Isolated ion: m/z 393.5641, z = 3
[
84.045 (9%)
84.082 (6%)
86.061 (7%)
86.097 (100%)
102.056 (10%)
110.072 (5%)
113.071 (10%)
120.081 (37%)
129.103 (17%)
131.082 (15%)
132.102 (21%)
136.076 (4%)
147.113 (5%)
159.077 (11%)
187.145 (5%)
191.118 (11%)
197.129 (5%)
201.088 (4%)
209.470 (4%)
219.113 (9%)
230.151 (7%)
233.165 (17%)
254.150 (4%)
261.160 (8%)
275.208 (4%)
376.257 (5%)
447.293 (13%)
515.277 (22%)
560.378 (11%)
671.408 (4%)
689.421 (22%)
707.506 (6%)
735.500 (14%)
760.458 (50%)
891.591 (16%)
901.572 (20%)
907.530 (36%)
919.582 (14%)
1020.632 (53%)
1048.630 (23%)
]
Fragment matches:
mz,ion
86.10,imm. L/I
760.46,y7
120.08,imm. F
907.53,y8
689.42,y6
233.17,internal IF-CO
129.10,y1-H2O
131.08,a2
447.29,y4
560.38,y5
159.08,b2
191.12,internal FA-CO
102.06,imm. E
219.11,internal FA
84.05,imm. E-H2O
261.16,internal IF
230.15,internal TK
84.08,imm. K-NH3
376.26,y3
147.11,y1
201.09,internal AE
671.41,y6-H2O
254.15,b3-H2O
275.21,y2
Leading candidate: GTIFAELATKK
Estimated probability: 99%
Runners-up: none in contention
Calculated mass: 1177.6707 Da
Precursor mass error: -0.2 ppm
Matched intensity: 64%
Bond coverage: 9 of 10
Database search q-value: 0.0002
Protein match: Cyclin-dependent kinase 1 (CDK1, P06493)
Position in protein: 191-201
Precursor neutral mass: 1177.670 Da

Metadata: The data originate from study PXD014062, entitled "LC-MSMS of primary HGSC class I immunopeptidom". Species: Homo sapiens. Recorded for this sample: material: ovarian tumor tissue; clinical group: high-grade serous ovarian carcinoma; extract: MHC class I immunoprecipitated peptides (W6/32). Sample preparation did not include digestion with a protease. The spectra were recorded on Q Exactive HF.